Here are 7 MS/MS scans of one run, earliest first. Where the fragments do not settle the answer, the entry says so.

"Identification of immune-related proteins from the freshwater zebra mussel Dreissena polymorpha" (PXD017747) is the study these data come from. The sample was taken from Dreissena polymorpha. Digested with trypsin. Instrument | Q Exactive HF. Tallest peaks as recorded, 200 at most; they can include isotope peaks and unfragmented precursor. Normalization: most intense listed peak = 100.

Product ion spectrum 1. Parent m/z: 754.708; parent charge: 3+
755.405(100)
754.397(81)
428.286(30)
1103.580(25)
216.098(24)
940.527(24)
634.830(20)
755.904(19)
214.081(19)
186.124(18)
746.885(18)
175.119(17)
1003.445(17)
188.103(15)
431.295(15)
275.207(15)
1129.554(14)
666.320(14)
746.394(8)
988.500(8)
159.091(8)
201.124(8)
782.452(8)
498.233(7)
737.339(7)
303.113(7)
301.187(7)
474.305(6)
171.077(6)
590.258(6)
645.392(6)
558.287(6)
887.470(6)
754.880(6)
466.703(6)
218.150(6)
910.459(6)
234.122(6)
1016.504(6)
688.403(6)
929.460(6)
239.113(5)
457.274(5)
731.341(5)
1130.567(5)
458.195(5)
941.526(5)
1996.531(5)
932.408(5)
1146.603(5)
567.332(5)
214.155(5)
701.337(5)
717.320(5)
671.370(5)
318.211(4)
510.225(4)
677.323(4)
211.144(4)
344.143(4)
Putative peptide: no reliable match
Precursor neutral mass: 2261.102 Da

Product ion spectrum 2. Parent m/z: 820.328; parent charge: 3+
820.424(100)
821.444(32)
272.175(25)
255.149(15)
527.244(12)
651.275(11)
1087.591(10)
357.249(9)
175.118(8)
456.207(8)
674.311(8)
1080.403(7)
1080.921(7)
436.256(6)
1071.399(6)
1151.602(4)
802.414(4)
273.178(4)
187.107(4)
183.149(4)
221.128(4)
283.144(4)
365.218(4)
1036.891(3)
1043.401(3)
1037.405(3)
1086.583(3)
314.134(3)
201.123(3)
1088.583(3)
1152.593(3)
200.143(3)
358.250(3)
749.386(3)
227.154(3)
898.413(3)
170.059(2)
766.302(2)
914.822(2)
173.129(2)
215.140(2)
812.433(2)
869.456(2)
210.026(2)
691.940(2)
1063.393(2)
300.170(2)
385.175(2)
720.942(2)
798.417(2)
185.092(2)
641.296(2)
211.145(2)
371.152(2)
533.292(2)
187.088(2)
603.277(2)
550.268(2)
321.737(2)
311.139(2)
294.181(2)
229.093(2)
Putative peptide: WISPDEAAEHLENYDGC[Carbamidomethyl]MAGR + a calcium ion in place of two protons (+37.947 Da) (site open)
Estimated confidence: possible, 40%
Precursor neutral mass: 2457.962 Da
Peak labels: y1 175.118 | a2 272.175 | a2 iso1 273.178 | b2 300.170 | y6 651.275 | y7 766.302 | y18++ 1036.891 | b9 1037.405 | y9 1043.401 | y19-H2O++ 1071.399 | y19++ 1080.403

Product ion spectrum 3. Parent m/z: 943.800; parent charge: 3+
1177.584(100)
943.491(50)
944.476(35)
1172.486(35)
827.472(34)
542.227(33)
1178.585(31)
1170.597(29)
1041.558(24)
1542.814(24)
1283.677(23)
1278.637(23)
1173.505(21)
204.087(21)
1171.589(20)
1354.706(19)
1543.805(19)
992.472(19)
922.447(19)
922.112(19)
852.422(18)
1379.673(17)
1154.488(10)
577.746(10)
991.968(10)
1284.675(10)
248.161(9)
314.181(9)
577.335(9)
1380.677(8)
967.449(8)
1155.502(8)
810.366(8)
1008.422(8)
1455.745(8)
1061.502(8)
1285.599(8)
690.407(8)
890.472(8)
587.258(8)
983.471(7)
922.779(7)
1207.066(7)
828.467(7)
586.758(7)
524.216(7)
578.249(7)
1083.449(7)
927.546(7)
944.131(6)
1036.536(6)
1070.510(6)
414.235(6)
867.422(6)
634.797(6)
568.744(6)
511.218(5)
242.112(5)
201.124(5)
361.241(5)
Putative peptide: EFQHGEGGTGTAISTALEDVHTDILTK at M+2
Estimated confidence: probable, 90%
PTMs: none
Chemical formula: C121H191N33O45
Calculated mass: 2826.3672 Da
Precursor neutral mass: 2828.378 Da (M+2 peak)
Peak labels: internal-IS 201.124 | y2 248.161 | y3 361.241 | y7++ 414.235 | b4-H2O 524.216 | b4 542.227 | b12-H2O++ 577.746 | b12-H2O++ iso1 578.249 | b12++ 586.758 | b12++ iso1 587.258 | y6 690.407 | y7 827.472 | b20-H2O++ 991.968 | b20-H2O++ iso1 992.472 | y9 1041.558 | b11-H2O 1083.449 | b12-H2O 1154.488 | y10 1170.597 | b12 1172.486 | y11 1283.677 | y11 iso1 1284.675 | b13 1285.599 | y12 1354.706 | y13 1455.745 | y14 1542.814 | y14 iso1 1543.805

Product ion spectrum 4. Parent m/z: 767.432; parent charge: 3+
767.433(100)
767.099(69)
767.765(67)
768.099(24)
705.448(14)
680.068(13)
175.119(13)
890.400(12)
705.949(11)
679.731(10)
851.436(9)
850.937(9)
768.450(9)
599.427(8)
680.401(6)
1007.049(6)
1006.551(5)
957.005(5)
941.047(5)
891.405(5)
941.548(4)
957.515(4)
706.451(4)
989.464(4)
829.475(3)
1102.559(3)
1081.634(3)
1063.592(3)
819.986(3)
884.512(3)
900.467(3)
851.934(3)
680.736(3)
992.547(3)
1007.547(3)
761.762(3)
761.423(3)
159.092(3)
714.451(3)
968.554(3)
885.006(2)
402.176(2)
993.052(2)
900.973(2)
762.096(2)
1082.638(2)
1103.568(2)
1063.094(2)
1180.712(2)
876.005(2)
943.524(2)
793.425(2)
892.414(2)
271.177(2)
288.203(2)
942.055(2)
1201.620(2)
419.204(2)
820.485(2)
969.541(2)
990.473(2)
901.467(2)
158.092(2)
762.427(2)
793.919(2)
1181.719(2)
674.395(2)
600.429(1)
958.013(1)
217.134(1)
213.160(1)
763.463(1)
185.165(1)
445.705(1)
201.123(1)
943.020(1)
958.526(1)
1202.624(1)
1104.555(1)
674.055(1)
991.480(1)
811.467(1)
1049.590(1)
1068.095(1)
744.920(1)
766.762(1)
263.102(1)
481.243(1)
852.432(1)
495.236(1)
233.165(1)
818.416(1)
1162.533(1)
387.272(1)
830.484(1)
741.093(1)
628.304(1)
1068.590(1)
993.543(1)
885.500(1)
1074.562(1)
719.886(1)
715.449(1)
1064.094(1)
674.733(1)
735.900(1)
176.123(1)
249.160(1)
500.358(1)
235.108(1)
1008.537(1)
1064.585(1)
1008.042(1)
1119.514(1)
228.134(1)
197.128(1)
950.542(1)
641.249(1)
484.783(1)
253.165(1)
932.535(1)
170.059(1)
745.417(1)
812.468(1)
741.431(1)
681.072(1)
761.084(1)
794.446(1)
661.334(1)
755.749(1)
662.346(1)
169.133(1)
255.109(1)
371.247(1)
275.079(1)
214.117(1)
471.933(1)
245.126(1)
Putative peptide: FDRLENDVLVIRDDVLVIR at M+1
Estimated confidence: confident, 99%
PTMs: none
Chemical formula: C102H171N29O31
Calculated mass: 2298.2696 Da
Precursor neutral mass: 2299.274 Da (M+1 peak)
Peak labels: y1-NH3 158.092 | y1 175.119 | y1 iso1 176.123 | internal-VL-CO 185.165 | internal-VL 213.160 | a2 235.108 | b2 263.102 | y2-NH3 271.177 | y2 288.203 | y3 387.272 | b3-NH3 402.176 | b3 419.204 | b7++ 445.705 | y8-NH3++ 484.783 | b8++ 495.236 | y4 500.358 | y5 599.427 | y5 iso1 600.429 | b5 661.334 | y17+++ 679.731 | y17+++ iso1 680.068 | y17+++ iso2 680.401 | y17+++ iso3 680.736 | y12++ 705.448 | y12++ iso1 705.949 | y12++ iso2 706.451 | y6 714.451 | y6 iso1 715.449 | b12++ 735.900 | p-H2O+++ 761.084 | p-NH3+++ 761.423 | p-NH3+++ iso1 761.762 | p-NH3+++ iso2 762.096 | p-NH3+++ iso3 762.427 | p+++ 767.099 | p+++ iso1 767.433 | p+++ iso2 767.765 | p+++ iso3 768.099 | b13++ 793.425 | y7-H2O 811.467 | y7-H2O iso1 812.468 | y14++ 819.986 | y14++ iso1 820.485 | y7 829.475 | y7 iso1 830.484 | b14++ 850.937 | b14++ iso1 851.436 | b14++ iso2 851.934 | b14++ iso3 852.432 | y15-NH3++ 876.005 | y15++ 884.512 | y15++ iso1 885.006 | y15++ iso2 885.500 | b7 890.400 | b7 iso1 891.405 | b7 iso2 892.414 | b15++ 900.467 | b15++ iso1 900.973 | y16-NH3++ 932.535 | y16++ 941.047 | y16++ iso1 941.548 | y16++ iso2 942.055 | b16++ 957.005 | b16++ iso1 957.515 | b16++ iso2 958.013 | y8-NH3 968.554 | b8 989.464 | b8 iso1 990.473 | b8 iso2 991.480 | b17++ 1006.551 | b17++ iso1 1007.049 | b17++ iso2 1007.547 | b17++ iso3 1008.042 | b18++ 1063.094 | b18++ iso1 1063.592 | b18++ iso2 1064.094 | y18-NH3++ 1068.095 | y18-NH3++ iso1 1068.590 | a9 1074.562 | y9-NH3 1081.634 | y9-NH3 iso1 1082.638 | b9 1102.559 | b9 iso1 1103.568 | y10-NH3 1180.712 | y10-NH3 iso1 1181.719 | b10 1201.620 | b10 iso1 1202.624

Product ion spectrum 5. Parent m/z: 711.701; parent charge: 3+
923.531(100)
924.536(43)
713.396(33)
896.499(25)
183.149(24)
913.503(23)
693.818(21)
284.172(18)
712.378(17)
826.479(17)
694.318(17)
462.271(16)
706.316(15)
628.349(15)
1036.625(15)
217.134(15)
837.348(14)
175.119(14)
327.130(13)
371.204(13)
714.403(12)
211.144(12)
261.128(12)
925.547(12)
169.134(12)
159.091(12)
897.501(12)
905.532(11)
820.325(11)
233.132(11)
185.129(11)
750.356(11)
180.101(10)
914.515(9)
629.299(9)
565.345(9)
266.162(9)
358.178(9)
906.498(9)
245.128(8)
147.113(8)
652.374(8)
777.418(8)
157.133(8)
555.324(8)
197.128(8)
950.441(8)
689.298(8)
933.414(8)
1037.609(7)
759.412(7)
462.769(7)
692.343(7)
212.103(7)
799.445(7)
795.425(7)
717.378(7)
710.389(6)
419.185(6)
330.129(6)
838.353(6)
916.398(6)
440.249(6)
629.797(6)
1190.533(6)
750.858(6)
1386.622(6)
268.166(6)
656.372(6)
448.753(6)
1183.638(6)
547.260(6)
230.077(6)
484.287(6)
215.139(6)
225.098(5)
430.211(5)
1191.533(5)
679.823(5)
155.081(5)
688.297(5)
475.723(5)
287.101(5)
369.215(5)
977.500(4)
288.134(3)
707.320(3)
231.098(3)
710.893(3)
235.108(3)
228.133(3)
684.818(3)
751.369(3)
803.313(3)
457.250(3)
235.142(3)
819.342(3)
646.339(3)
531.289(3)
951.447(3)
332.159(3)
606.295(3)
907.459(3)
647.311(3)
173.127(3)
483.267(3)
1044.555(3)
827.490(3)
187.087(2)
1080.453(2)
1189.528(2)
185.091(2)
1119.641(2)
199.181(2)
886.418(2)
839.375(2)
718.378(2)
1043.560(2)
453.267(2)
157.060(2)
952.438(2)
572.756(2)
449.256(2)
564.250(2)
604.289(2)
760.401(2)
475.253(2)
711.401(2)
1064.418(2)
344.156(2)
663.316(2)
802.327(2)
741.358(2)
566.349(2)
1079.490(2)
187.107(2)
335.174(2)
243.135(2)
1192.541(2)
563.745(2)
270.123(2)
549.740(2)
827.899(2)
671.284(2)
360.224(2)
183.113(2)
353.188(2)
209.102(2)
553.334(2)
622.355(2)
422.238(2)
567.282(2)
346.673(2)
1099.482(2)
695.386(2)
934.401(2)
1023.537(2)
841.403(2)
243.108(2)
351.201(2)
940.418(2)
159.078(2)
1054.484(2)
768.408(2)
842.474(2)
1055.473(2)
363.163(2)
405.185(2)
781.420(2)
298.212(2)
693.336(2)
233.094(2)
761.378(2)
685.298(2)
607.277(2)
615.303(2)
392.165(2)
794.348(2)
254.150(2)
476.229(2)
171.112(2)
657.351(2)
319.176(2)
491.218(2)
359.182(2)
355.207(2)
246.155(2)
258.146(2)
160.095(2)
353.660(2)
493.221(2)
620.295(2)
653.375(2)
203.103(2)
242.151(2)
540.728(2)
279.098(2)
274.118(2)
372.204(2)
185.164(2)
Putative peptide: [Carbamyl]-KGDFNTMLM[Oxidation]LPLGTALSHK
Estimated confidence: probable, 90%
PTMs: carbamylation on the N-terminus and oxidation on M9
Chemical formula: C93H153N25O28S2
Calculated mass: 2132.0758 Da
Precursor neutral mass: 2132.081 Da
Peak labels: y1 147.113 | internal-AL-CO 157.133 | internal-GT 159.078 | internal-LG 171.112 | internal-LP-CO 183.149 | internal-AL 185.129 | internal-LP 211.144 | b2-NH3 212.103 | internal-SH 225.098 | internal-TM 233.094 | internal-LM[Oxidation]-CO 233.132 | internal-LM[Oxidation] 261.128 | y2-H2O 266.162 | internal-PLG 268.166 | y2 284.172 | b3-NH3 327.130 | b3 344.156 | y3-H2O 353.188 | b6++ 353.660 | internal-M[Oxidation]LP 358.178 | internal-M[Oxidation]LP iso1 359.182 | internal-PLGT 369.215 | y3 371.204 | y3 iso1 372.204 | internal-MLM[Oxidation] 392.165 | b7++ 419.185 | internal-PLGTA 440.249 | y9-H2O++ 453.267 | y9++ 462.271 | y9++ iso1 462.769 | b8++ 475.723 | b8++ iso1 476.229 | y4 484.287 | b4 491.218 | b9-NH3++ 540.728 | internal-PLGTAL 553.334 | y5 555.324 | y6 656.372 | b6-H2O 688.297 | b6-NH3 689.298 | y7-H2O 695.386 | b6 706.316 | b6 iso1 707.320 | y7 713.396 | y7 iso1 714.403 | b7-H2O 819.342 | b7-NH3 820.325 | y8 826.479 | y8 iso1 827.490 | b7 837.348 | b7 iso1 838.353 | y9-H2O 905.532 | y9-NH3 906.498 | y9 923.531 | y9 iso1 924.536 | y9 iso2 925.547 | b8-NH3 933.414 | b8 950.441 | b8 iso1 951.447 | y10 1036.625 | b9-NH3 1080.453 | y11 1183.638

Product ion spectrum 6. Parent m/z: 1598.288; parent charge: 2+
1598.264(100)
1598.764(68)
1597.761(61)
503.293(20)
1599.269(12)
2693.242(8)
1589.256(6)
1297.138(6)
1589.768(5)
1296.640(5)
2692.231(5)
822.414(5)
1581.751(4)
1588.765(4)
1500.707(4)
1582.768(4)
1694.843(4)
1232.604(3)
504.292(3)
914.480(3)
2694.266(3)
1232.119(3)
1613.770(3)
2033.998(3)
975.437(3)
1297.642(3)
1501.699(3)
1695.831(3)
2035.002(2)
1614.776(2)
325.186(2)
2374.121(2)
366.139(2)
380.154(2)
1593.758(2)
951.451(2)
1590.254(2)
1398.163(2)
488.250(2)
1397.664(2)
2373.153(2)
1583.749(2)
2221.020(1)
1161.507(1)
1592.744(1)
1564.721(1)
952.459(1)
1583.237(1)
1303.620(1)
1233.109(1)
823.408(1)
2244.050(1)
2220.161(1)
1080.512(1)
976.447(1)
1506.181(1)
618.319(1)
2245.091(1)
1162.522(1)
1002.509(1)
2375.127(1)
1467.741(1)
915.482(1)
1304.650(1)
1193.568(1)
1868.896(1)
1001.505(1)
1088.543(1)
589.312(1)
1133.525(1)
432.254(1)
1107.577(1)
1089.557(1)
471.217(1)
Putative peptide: IASESDESRWPLEIPYQIEEGFDASGIR at M+1
Estimated confidence: probable, 90%
PTMs: none
Chemical formula: C141H212N36O49
Calculated mass: 3193.5204 Da
Precursor neutral mass: 3194.561 Da (M+1 peak)
Peak labels: y4 432.254 | y5 503.293 | y5 iso1 504.292 | y6 618.319 | y8 822.414 | y9 951.451 | y9 iso1 952.459 | b9 975.437 | b9 iso1 976.447 | y10 1080.512 | a10 1133.525 | b10 1161.507 | y11 1193.568 | y21++ 1232.119 | y22++ 1296.640 | y22++ iso1 1297.138 | y22++ iso2 1297.642 | y12-H2O 1303.620 | y24++ 1397.664 | y24++ iso1 1398.163 | b13 1500.707 | b13 iso1 1501.699 | y14-NH3 1564.721 | y14 1581.751 | y14 iso1 1582.768 | p-H2O++ 1588.765 | p-H2O++ iso1 1589.256 | p-H2O++ iso2 1589.768 | p++ 1597.761 | p++ iso1 1598.264 | p++ iso2 1598.764 | p++ iso3 1599.269 | b14 1613.770 | b14 iso1 1614.776 | y15 1694.843 | y18 2033.998 | y18 iso1 2035.002 | b19 2244.050 | b20 2373.153 | b23 2692.231 | b23 iso1 2693.242 | b23 iso2 2694.266

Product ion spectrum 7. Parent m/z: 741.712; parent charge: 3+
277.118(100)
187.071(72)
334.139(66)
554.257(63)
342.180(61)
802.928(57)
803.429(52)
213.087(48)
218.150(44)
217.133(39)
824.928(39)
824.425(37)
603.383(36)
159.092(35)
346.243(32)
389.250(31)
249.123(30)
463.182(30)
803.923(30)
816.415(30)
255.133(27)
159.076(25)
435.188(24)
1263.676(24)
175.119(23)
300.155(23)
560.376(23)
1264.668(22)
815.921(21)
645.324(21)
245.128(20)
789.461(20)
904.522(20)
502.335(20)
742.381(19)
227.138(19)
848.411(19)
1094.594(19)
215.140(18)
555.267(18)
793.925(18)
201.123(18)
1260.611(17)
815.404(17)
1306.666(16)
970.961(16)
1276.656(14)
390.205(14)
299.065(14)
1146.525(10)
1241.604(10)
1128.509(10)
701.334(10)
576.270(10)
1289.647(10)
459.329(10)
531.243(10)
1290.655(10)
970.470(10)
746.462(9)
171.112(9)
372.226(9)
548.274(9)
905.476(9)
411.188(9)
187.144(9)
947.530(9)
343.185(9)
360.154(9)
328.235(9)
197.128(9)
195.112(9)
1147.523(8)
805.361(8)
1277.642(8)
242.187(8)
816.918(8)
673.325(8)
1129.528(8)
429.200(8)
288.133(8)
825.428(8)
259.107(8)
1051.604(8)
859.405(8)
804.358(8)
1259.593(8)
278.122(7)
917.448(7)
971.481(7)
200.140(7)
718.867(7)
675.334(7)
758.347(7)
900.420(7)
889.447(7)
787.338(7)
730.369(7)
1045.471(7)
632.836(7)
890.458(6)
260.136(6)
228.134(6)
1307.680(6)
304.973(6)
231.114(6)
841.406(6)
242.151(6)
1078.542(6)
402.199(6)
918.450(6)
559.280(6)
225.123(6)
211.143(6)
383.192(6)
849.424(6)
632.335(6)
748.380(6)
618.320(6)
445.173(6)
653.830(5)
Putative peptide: GEFELPPFPDFGTWTIK[Carbamyl]AK
Estimated confidence: probable, 90%
PTMs: carbamylation on K17
Chemical formula: C107H151N23O29
Calculated mass: 2222.1048 Da
Precursor neutral mass: 2222.114 Da
Peak labels: a2 159.076 | Imm-W 159.092 | b2 187.071 | y2-H2O 200.140 | y2-NH3 201.123 | y2 218.150 | b3 334.139 | internal-PPF 342.180 | internal-PPF iso1 343.185 | internal-FPD 360.154 | y3-NH3 372.226 | y3 389.250 | internal-FEL 390.205 | a4 435.188 | b4-H2O 445.173 | b4 463.182 | y4 502.335 | a5 548.274 | internal-PPFPD 554.257 | b5 576.270 | y5 603.383 | y11-NH3++ 645.324 | b6 673.325 | y12-NH3++ 718.867 | y6 789.461 | y14-NH3++ 815.921 | y14++ 824.425 | y14++ iso1 824.928 | y14++ iso2 825.428 | a8 889.447 | a8 iso1 890.458 | b8 917.448 | b8 iso1 918.450 | y8 947.530 | y9 1094.594 | b10 1129.528 | y11-NH3 1289.647 | y11-NH3 iso1 1290.655 | y11 1306.666 | y11 iso1 1307.680